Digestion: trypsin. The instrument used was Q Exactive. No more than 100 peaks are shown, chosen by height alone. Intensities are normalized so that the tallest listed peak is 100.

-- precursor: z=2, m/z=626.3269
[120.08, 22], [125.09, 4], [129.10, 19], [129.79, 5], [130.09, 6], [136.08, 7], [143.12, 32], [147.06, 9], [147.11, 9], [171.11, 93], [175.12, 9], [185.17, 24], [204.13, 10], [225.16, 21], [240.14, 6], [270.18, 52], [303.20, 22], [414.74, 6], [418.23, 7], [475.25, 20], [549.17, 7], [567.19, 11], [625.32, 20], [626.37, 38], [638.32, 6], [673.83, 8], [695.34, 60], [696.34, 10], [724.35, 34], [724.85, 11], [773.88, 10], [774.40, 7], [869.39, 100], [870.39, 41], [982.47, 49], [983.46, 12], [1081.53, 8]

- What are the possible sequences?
  VAVIC[Propionamide]GYGDVGK (0.90)

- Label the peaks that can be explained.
  y1 (147.11), y2 (204.13), y3 (303.20), y4 (418.23), y5 (475.25), y6 (638.32), y7 (695.34), y8 (869.39), y9 (982.47), y10 (1081.53), b2 (171.11), b3 (270.18), y1-18 (129.10), y1-17 (130.09), a2 (143.12), imm. Y (136.08), y7 isotope (696.34), y8 isotope (870.39)

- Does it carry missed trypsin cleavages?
  No.